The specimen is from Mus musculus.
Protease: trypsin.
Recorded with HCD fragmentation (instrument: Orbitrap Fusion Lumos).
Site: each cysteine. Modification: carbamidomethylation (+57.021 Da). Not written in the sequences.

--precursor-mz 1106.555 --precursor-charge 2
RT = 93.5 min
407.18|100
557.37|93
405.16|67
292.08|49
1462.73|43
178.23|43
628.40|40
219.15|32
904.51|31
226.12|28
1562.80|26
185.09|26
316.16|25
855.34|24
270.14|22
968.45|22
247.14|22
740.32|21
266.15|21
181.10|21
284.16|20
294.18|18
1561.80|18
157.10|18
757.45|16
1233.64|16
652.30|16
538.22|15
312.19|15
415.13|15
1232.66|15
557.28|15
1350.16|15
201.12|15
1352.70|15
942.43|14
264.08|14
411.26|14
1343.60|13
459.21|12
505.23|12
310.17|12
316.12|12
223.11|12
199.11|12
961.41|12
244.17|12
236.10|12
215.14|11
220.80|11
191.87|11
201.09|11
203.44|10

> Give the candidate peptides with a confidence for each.
FVCMLVTEDNVFEAPTLVK
P(correct): 99%

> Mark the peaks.
y5 557.37, y6 628.40, y7 757.45, y8 904.51, y11 1232.66, y13 1462.73, y14 1561.80, b2 247.14, b3 407.18, b4 538.22, a2 219.15, int. APT 270.14, int. PTL-H2O 294.18, int. PTL 312.19, int. CML 405.16, int. PTLV 411.26, y14 isotope 1562.80